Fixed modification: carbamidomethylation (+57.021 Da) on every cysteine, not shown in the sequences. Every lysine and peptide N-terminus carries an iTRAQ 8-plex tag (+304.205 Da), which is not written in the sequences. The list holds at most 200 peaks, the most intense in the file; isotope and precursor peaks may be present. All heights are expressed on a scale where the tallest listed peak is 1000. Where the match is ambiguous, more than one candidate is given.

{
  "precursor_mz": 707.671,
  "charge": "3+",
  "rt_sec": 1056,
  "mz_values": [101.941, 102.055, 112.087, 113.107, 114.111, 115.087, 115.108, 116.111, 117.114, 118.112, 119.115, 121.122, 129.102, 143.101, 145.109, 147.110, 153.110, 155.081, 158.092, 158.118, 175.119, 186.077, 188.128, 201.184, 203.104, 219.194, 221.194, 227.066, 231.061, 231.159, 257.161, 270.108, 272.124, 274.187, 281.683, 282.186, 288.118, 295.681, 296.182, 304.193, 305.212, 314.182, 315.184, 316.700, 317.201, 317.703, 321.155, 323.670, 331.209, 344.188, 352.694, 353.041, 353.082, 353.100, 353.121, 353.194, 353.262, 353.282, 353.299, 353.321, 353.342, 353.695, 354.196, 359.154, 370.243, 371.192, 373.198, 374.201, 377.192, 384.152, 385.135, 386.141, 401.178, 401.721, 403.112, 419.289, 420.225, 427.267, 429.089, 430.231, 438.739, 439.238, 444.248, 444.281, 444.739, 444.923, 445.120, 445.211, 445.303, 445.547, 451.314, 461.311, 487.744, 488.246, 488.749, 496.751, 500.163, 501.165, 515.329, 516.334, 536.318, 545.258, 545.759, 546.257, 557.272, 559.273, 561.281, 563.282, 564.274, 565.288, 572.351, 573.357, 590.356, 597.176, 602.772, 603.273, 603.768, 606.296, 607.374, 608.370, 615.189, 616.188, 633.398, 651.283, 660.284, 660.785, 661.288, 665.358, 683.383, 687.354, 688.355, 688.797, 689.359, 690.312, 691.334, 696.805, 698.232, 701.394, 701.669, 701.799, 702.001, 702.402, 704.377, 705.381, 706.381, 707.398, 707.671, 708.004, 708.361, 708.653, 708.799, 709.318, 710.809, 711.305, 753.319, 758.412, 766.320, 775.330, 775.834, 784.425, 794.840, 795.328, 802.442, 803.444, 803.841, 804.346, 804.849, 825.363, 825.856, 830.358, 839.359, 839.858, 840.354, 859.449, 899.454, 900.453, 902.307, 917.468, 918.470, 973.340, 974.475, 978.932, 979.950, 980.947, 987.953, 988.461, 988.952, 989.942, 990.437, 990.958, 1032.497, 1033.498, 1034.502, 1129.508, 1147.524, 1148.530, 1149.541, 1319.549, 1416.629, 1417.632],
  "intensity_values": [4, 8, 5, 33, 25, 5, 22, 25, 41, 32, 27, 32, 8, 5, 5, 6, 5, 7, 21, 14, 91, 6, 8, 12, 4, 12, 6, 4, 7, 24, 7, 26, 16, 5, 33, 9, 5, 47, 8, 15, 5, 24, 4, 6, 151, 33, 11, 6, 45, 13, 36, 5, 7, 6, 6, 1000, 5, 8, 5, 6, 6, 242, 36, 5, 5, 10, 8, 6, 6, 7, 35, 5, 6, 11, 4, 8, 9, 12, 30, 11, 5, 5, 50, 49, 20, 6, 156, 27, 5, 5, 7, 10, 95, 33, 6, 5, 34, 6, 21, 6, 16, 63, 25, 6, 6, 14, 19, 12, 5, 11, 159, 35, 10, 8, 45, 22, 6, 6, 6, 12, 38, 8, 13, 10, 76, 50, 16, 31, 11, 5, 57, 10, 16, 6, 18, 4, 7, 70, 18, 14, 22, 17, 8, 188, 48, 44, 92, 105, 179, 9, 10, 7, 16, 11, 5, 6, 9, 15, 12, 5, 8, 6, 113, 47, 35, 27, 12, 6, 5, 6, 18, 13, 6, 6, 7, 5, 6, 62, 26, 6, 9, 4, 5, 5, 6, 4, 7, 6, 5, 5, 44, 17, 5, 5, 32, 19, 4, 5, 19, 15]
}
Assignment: REDPGDDDDTEGAIGVR, probability 99%
Molecular formula: C78[13C]7H137N26[15N]O36
Calculated monoisotopic mass: 2119.9925 Da
Intensity explained: 68%
Backbone bonds with an ion: 16 of 16
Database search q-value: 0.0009
From protein: Probable ATP-dependent RNA helicase DDX47 (Ddx47, G3V727)
Location: 427-443
Measured neutral mass: 2119.991 Da
Annotation:
102.055,imm(E)
112.087,imm(R-NH3)
113.107,reporter ion
114.111,reporter ion
115.108,reporter ion
116.111,reporter ion
117.114,reporter ion
118.112,reporter ion
119.115,reporter ion
121.122,reporter ion
155.081,int. PG
158.092,y1-NH3
175.119,y1
231.061,int. DD
231.159,b1^2+
257.161,y2-NH3
270.108,int. DPG
274.187,y2
288.118,int. TEG
295.681,b2^2+
296.182,b2^2+ isotope
305.212,cleaved tag
314.182,y3-NH3
315.184,y3-NH3 isotope
331.209,y3
344.188,b3-H2O^2+
353.194,b3^2+
359.154,int. TEGA
371.192,int. EGAI
385.135,int. DPGD
386.141,int. DPGD isotope
401.721,b4^2+
403.112,int. GDDD
427.267,y4-NH3
430.231,b5^2+
461.311,b1
487.744,b6^2+
488.246,b6^2+ isotope
488.749,b6^2+ 2nd isotope
500.163,int. PGDDD
501.165,int. PGDDD isotope
515.329,y5
516.334,y5 isotope
545.258,b7^2+
545.759,b7^2+ isotope
546.257,b7^2+ 2nd isotope
572.351,y6
573.357,y6 isotope
590.356,b2
602.772,b8^2+
603.273,b8^2+ isotope
603.768,b8^2+ 2nd isotope
615.189,int. PGDDDD
616.188,int. PGDDDD isotope
651.283,b9-H2O^2+
660.284,b9^2+
660.785,b9^2+ isotope
661.288,b9^2+ 2nd isotope
683.383,y7-H2O
688.355,b3-NH3
689.359,b3-NH3 isotope
701.394,y7
701.669,precursor-H2O^3+
701.799,b10-H2O^2+
702.001,precursor-H2O^3+ isotope
705.381,b3
706.381,b3 isotope
707.671,precursor^3+
708.004,precursor^3+ isotope
710.809,b10^2+
711.305,b10^2+ isotope
766.320,y15^2+
775.330,b11^2+
775.834,b11^2+ isotope
784.425,b4-H2O
794.840,b12-H2O^2+
795.328,b12-NH3^2+
802.442,b4
803.444,b4 isotope
803.841,b12^2+
804.346,b12^2+ isotope
804.849,b12^2+ 2nd isotope
830.358,b13-H2O^2+
839.359,b13^2+
839.858,b13^2+ isotope
840.354,b13^2+ 2nd isotope
859.449,b5
899.454,y9-H2O
900.453,y9-H2O isotope
917.468,y9
918.470,y9 isotope
974.475,b6
1032.497,y10
1033.498,y10 isotope
1034.502,y10 2nd isotope
1129.508,y11-H2O
1147.524,y11
1148.530,y11 isotope
1149.541,y11 2nd isotope
1319.549,b9
1416.629,y14
1417.632,y14 isotope

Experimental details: Organism of origin: Rattus rattus. Experimental condition: material: INS-1E insulinoma cells; strain: INS-1E. Protease for the digest: trypsin. MS instrument: LTQ Orbitrap Velos | fragmentation: HCD.